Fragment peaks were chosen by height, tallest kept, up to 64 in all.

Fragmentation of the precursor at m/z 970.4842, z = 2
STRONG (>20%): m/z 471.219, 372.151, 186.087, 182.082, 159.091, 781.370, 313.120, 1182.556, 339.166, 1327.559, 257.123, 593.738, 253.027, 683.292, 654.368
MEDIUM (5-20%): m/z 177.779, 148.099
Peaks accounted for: b5 471.219, b4 372.151, b2 186.087, y1 182.082, W immonium 159.091, y2 313.120, b3 257.123
Best candidate: NAADVPFLWAISTLQMY, 90%
PTMs: none; Molecular formula: C91H134N20O25S; Mass error: -0.6 ppm; Intensity explained: 58%; Cleavages seen: 6 of 16; Protein match: Uncharacterized protein (NEMVEDRAFT_v1g243682, A7S917); Neutral mass: 1938.954 Da; Termini: one end was not made by the enzyme; Order not fixed by the main ion series: N1-A2, P6-Q15

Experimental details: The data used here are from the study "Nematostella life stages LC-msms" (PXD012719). This one is from Nematostella vectensis. Cleavage enzyme: trypsin. Instrument: Q Exactive. Where isotope peaks gave a fragment's charge, it was converted to its singly charged m/z.